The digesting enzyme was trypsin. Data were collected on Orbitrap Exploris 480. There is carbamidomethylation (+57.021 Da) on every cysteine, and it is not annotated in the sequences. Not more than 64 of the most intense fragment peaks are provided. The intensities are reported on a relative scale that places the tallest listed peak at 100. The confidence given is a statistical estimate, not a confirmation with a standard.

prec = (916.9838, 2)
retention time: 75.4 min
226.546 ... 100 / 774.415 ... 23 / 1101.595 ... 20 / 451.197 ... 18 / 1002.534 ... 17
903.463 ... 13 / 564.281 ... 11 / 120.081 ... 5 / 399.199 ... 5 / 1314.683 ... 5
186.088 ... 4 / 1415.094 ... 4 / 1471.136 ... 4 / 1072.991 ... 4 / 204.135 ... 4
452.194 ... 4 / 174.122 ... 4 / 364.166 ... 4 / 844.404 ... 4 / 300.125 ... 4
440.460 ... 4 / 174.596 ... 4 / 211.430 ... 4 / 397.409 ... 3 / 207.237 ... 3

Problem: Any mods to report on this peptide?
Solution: No, nothing to report.

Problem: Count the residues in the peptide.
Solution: It contains 17 residues.

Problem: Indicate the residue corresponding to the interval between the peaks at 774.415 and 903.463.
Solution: The observed gap, 129.048, agrees with the residue mass of glutamate (E), 129.043.

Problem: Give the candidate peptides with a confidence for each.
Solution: FSVGQNVVVEPLISCGK
ID confidence: very high

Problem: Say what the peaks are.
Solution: 204.135: y2 | 364.166: y3 | 451.197: y4 | 564.281: y5 | 774.415: y7 | 903.463: y8 | 1002.534: y9 | 1101.595: y10 | 186.088: internal-GQ | 399.199: internal-VGQN | 120.081: imm(F)

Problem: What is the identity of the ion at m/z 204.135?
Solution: The signal at m/z 204.135 corresponds to y2, namely the last 2 residues (GK), charge 1+.